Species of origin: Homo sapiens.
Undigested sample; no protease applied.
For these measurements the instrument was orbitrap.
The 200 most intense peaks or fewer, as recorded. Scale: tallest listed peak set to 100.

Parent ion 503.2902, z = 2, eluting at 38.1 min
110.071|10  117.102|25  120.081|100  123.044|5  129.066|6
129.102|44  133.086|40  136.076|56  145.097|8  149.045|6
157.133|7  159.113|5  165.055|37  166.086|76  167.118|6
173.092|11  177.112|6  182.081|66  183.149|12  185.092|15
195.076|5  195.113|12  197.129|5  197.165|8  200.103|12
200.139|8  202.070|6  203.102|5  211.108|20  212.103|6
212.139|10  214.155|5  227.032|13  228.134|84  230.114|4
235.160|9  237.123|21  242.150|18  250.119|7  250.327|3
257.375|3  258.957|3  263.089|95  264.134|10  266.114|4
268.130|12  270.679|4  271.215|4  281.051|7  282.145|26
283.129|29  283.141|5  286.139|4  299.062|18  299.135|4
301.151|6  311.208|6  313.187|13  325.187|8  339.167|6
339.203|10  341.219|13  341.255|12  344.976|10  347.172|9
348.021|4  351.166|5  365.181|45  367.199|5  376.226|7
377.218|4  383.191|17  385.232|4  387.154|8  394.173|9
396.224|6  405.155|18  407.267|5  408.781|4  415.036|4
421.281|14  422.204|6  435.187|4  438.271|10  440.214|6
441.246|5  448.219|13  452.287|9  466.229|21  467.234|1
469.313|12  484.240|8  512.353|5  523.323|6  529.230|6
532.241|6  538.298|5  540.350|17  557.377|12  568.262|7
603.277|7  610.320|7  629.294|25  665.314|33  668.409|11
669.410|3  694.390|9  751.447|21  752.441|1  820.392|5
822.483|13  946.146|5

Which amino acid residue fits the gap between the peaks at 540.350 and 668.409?
Taking the difference yields 128.059, in agreement with glutamine (Q), residue mass 128.059.

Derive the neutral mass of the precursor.
Using (m/z − 1.00728) × 2, the mass is 1004.566 Da.

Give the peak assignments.
166.086 → y1
237.123 → y2
466.229 → y4
341.255 → b3
469.313 → b4
235.160 → b4^2
540.350 → b5
270.679 → b5^2
668.409 → b6
385.232 → b7^2
448.219 → y4-H2O
452.287 → b4-NH3
523.323 → b5-NH3
751.447 → b7-H2O
376.226 → b7-H2O^2
822.483 → b8-H2O
512.353 → a5
283.141 → int. AQT-H2O
301.151 → int. AQT
313.187 → int. IQA
441.246 → int. IQAQ
120.081 → immonium F
467.234 → y4 13C
669.410 → b6 13C

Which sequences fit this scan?
KVIQAQTAF, probability 99%
Likely also present: VQIPPSTTY, 2+, precursor 503.27. Ions: y1 182.081, b2 228.134, y2 283.129, b3 341.219, b4 438.271, y5 568.262, y6 665.314